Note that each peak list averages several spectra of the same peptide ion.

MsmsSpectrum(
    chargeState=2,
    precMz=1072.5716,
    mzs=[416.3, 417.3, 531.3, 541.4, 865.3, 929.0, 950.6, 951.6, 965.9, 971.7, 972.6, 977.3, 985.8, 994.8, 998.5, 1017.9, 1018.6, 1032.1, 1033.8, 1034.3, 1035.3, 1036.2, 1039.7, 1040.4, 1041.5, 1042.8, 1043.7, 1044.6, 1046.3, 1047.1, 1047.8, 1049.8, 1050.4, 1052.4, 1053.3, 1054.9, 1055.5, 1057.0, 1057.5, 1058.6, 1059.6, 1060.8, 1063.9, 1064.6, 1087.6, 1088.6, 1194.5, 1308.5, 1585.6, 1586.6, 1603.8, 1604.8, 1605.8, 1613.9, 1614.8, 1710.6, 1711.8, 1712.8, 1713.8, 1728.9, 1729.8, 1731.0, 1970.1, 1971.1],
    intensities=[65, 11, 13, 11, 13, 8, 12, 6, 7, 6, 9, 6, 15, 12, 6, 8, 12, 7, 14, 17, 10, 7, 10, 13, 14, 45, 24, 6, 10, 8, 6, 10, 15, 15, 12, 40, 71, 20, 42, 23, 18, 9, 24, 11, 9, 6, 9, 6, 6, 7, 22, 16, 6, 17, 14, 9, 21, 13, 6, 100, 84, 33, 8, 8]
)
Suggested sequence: LSALRPVVNHPHYEDAGLR
Confidence: firm
Calculated mass: 2143.1287 Da
Matched intensity: 52%
Protein match: Protein C-mannosyl-transferase DPY19L1 (Dpy19l1, D4AD75)
Organism: Rattus norvegicus
Order not fixed by the main ion series: L1-S2, A3-R5, P6-V8, P11-E14, A16-G17
Matched peaks:
- 416.3: y4
- 531.3: y5 +D
- 1057.5: y9
- 1194.5: y10 +H
- 1308.5: y11 +N
- 1603.8: y14 +PVV
- 972.6: y17^2+ +ALR
- 541.4: b5
- 950.6: b9
- 1087.6: b10 +H
- 1613.9: b14
- 1728.9: b15 +D
- 929.0: b17^2+ +AG
- 1970.1: b18 +L
- 985.8: b18^2+
- 1040.4: y9-NH3
- 1711.8: b15-NH3
- 1063.9: precursor-H2O^2+
- 417.3: y4 isotope
- 951.6: b9 isotope
- 1058.6: y9 isotope
- 1088.6: b10 isotope
- 1604.8: y14 isotope
- 1614.8: b14 isotope
- 1712.8: b15-NH3 isotope
- 1729.8: b15 isotope
- 1971.1: b18 isotope

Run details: Biological source: Rattus norvegicus. Fragmentation type: CID. Low-resolution MS/MS; allow 0.5 m/z on fragment masses.